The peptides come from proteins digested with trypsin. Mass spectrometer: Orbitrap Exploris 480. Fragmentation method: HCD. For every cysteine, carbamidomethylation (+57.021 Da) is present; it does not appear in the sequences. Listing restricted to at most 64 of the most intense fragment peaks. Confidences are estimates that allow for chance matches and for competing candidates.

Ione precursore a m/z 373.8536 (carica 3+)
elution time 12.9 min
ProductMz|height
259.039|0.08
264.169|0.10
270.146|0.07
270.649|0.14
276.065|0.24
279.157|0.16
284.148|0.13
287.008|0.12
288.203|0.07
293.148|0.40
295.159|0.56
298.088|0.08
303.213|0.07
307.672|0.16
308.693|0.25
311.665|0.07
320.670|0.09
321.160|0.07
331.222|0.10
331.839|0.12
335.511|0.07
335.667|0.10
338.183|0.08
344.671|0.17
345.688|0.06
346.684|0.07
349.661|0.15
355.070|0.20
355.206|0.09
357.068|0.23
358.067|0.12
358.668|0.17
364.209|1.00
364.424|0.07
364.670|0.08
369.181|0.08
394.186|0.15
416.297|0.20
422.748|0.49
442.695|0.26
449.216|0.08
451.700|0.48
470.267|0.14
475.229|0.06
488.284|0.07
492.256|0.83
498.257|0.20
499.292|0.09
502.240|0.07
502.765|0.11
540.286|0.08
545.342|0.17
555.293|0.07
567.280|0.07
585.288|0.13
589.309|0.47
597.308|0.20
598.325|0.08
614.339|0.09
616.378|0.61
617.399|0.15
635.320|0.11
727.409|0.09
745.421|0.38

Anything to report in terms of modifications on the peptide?
No, nothing to report.

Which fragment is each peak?
364.209  y6-H2O++
616.378  y5
422.748  y7++
745.421  y6
308.693  y5++
276.065  b2
416.297  y3
545.342  y4
502.765  y8++
264.169  y4-H2O++
727.409  y6-H2O
335.511  y8+++
303.213  y2

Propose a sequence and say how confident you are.
DCVEAELRK [99%]